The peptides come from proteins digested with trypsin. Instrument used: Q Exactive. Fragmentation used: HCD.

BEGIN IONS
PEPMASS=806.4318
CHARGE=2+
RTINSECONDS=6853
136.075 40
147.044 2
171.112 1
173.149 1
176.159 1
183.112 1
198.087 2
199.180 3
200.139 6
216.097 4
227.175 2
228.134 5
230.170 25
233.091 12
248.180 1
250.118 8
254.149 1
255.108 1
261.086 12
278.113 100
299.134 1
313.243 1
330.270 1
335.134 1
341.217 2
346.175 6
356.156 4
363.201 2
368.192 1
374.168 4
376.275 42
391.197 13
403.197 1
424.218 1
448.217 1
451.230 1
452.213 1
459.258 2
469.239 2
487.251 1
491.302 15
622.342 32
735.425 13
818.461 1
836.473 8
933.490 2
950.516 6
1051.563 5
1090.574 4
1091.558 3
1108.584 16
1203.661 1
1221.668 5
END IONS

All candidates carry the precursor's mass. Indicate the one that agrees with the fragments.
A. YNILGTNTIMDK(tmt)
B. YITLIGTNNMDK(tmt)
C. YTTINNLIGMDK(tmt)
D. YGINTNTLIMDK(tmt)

A.

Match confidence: confident
What each peak is: y1 +K(tmt) (376.275) | y2 +D (491.302) | y3 +M (622.342) | y4 +I (735.425) | y5 +T (836.473) | y6 +N (950.516) | y7 +T (1051.563) | y8 +G (1108.584) | y9 +L (1221.668) | b2 +YN (278.113) | b3 +I (391.197) | y5-H2O (818.461) | y6-NH3 (933.490) | y8-H2O (1090.574) | y8-NH3 (1091.558) | y9-H2O (1203.661) | b2-NH3 (261.086) | b3-NH3 (374.168) | b4-NH3 (487.251) | a2 (250.118) | a3 (363.201) | int. LG (171.112) | int. TN-H2O (198.087) | int. IL-CO (199.180) | int. NI-CO (200.139) | int. TN (216.097) | int. IL (227.175) | int. NI (228.134) | int. NIL (341.217) | imm(Y) (136.075) | intact tag (230.170)